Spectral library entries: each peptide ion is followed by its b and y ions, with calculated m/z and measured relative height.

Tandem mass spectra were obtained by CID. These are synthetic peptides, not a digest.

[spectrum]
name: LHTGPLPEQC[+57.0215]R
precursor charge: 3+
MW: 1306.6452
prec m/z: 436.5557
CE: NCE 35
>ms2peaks
168.078:0.001 y2²⁺;175.119:0.021 y1;205.113:0.001 b4²⁺;
232.108:0.009 y3²⁺;251.150:0.013 b2;253.640:0.018 b5²⁺;
296.629:0.174 y4²⁺;310.182:0.170 b6²⁺;335.150:0.022 y2;
345.155:1.000 y5²⁺;352.198:0.008 b3;358.708:0.120 b7²⁺;
409.219:0.055 b4;423.229:0.080 b8²⁺;450.224:0.002 y7²⁺;
463.208:0.089 y3;478.735:0.010 y8²⁺;487.259:0.025 b9²⁺;
506.272:0.025 b5;529.258:0.029 y9²⁺;567.274:0.013 b10²⁺;
592.251:0.059 y4;597.788:0.015 y10²⁺;619.356:0.456 b6;
689.304:0.185 y5;716.409:0.003 b7;802.388:0.002 y6;
845.452:0.005 b8

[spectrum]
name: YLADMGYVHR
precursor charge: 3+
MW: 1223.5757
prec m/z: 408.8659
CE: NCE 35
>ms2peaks
175.119:0.087 y1;206.127:0.004 y3²⁺;277.155:0.202 b2;
287.658:0.024 y4²⁺;312.178:0.028 y2;316.169:0.014 y5²⁺;
348.192:0.013 b3;381.689:0.239 y6²⁺;411.246:0.004 y3;
439.203:0.040 y7²⁺;463.219:0.015 b4;474.721:1.000 y8²⁺;
525.739:0.012 b9²⁺;531.263:0.086 y9²⁺;574.310:0.099 y4;
594.259:0.003 b5;631.331:0.030 y5;651.281:0.020 b6;
762.372:0.003 y6;814.344:0.009 b7;877.398:0.001 y7

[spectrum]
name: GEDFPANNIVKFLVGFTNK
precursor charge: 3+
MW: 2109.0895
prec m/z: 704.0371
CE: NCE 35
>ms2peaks
255.140:0.002 y4²⁺;261.156:0.016 y2;283.650:0.003 y5²⁺;
302.098:0.069 b3;333.184:0.016 y6²⁺;362.203:0.010 y3;
449.167:0.113 b4;463.261:0.004 y8²⁺;509.272:0.083 y4;
527.308:0.024 y9²⁺;546.219:0.018 b5;566.293:0.284 y5;
617.257:0.032 b6;665.362:0.285 y6;690.406:0.037 y12²⁺;
723.375:0.103 b13²⁺;731.299:0.123 b7;747.427:0.015 y13²⁺;
772.909:0.221 b14²⁺;778.446:0.033 y7;782.946:0.058 y14²⁺;
801.420:0.062 b15²⁺;831.472:1.000 y15²⁺;845.342:0.006 b8;
874.954:0.048 b16²⁺;925.478:0.060 b17²⁺;925.514:0.060 y8;
958.427:0.015 b9;962.520:0.414 y17²⁺;1027.041:0.005 y18²⁺;
1053.609:0.009 y9;1057.495:0.026 b10;1445.742:0.003 b13

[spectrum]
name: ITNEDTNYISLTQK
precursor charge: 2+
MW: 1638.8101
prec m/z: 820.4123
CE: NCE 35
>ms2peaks
275.171:0.025 y2;329.182:0.022 b3;376.219:0.285 y3;
458.225:0.067 b4;489.303:0.134 y4;534.290:0.003 y9²⁺;
573.251:0.106 b5;576.335:1.000 y5;591.804:0.009 y10²⁺;
656.325:0.063 y11²⁺;674.299:0.051 b6;689.419:0.445 y6;
713.346:0.274 y12²⁺;763.870:0.192 y13²⁺;788.342:0.092 b7;
852.483:0.237 y7;951.405:0.136 b8;966.525:0.239 y8;
1064.490:0.332 b9;1067.573:0.311 y9;1151.521:0.073 b10;
1182.600:0.464 y10;1264.606:0.140 b11;1311.643:0.144 y11;
1365.653:0.031 b12;1425.686:0.157 y12;1493.712:0.041 b13;
1526.733:0.012 y13

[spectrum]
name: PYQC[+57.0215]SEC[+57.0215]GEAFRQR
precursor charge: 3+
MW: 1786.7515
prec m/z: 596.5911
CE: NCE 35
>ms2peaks
175.119:0.002 y1;230.143:0.001 y3²⁺;261.123:0.076 b2;
303.178:0.005 y2;339.196:0.032 y5²⁺;389.182:0.054 b3;
403.717:0.003 y6²⁺;432.228:0.017 y7²⁺;459.279:0.003 y3;
512.243:0.101 y8²⁺;549.213:0.017 b4;576.764:0.023 y9²⁺;
620.280:0.071 y10²⁺;636.245:0.003 b5;677.384:0.009 y5;
700.296:0.255 y11²⁺;743.298:0.005 b12²⁺;764.325:1.000 y12²⁺;
765.287:0.178 b6;806.427:0.001 y6;807.327:0.006 b13²⁺;
845.857:0.236 y13²⁺;863.448:0.001 y7;925.318:0.001 b7;
982.339:0.002 b8;1023.479:0.003 y8;1111.382:0.004 b9;
1182.419:0.001 b10;1239.553:0.001 y10;1329.487:0.001 b11

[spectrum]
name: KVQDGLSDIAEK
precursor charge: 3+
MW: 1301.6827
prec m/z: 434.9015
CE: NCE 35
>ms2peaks
147.113:0.053 y1;174.100:0.005 y3²⁺;178.618:0.004 b3²⁺;
228.171:0.032 b2;230.642:0.048 y4²⁺;236.132:0.010 b4²⁺;
264.642:0.093 b5²⁺;276.155:0.068 y2;288.155:0.059 y5²⁺;
321.184:0.345 b6²⁺;331.671:0.893 y6²⁺;347.193:0.409 y3;
356.229:0.173 b3;364.701:0.249 b7²⁺;388.213:0.099 y7²⁺;
422.214:0.111 b8²⁺;460.277:0.173 y4;471.256:0.098 b4;
474.238:0.051 y9²⁺;478.756:0.089 b9²⁺;514.275:0.097 b10²⁺;
528.278:0.558 b5;538.267:0.101 y10²⁺;575.304:0.290 y5;
578.796:0.177 b11²⁺;587.801:0.042 y11²⁺;641.362:0.375 b6;
662.336:1.000 y6;728.394:0.028 b7;775.420:0.021 y7;
832.441:0.002 y8;843.421:0.044 b8;956.505:0.002 b9;
1027.542:0.001 b10

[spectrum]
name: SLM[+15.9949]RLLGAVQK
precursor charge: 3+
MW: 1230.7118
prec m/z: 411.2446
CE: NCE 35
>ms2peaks
147.113:0.012 y1;187.624:0.004 y3²⁺;201.123:0.128 b2;
223.142:0.005 y4²⁺;251.653:0.023 y5²⁺;252.634:0.015 b4²⁺;
275.171:0.008 y2;308.195:0.033 y6²⁺;309.176:0.151 b5²⁺;
348.159:0.006 b3;364.737:0.008 y7²⁺;365.718:0.486 b6²⁺;
374.240:0.045 y3;394.228:0.040 b7²⁺;429.747:0.024 b8²⁺;
442.787:0.082 y8²⁺;445.277:0.045 y4;479.281:0.011 b9²⁺;
502.298:0.781 y5;504.260:0.050 b4;516.305:1.000 y9²⁺;
543.310:0.020 b10²⁺;572.847:0.033 y10²⁺;615.382:0.097 y6;
617.344:0.091 b5;728.466:0.004 y7;730.428:0.021 b6;
787.449:0.003 b7;858.487:0.003 b8;957.555:0.002 b9